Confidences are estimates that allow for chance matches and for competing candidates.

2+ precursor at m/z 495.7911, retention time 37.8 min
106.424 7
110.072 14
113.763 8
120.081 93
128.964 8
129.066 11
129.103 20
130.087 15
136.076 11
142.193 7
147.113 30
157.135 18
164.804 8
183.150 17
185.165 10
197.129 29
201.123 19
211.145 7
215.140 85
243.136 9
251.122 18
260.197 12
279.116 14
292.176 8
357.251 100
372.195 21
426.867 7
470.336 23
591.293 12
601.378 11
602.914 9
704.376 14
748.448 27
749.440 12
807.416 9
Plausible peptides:
* EIFMIPLK (0.99)
PTMs: none
Chemical formula: C48H79N9O11S
Precursor mass error: +5.7 ppm
Matched intensity: 70%
Backbone bonds with an ion: 6 of 7
Residues whose order the peaks leave open: E1-I2
What each peak is:
120.081 → immonium F
129.103 → y1-18
130.087 → y1-17
147.113 → y1
183.150 → int. IP-28
211.145 → int. IP
215.140 → a2
243.136 → b2
251.122 → int. FM-28
260.197 → y2
279.116 → int. FM
357.251 → y3
372.195 → b3-18
470.336 → y4
601.378 → y5
748.448 → y6

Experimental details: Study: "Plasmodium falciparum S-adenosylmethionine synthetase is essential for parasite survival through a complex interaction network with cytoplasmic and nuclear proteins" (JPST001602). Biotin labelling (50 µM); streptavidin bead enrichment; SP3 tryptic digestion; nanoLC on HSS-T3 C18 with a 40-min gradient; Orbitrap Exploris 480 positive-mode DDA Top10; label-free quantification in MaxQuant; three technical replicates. Sample conditions: organism: Plasmodium falciparum; strain: NF54; extract: streptavidin pull-down of biotinylated proteins; method: nanoLC-MS/MS Orbitrap Exploris 480 DDA positive mode. Proteolysis was carried out with trypsin. Fragmentation: HCD.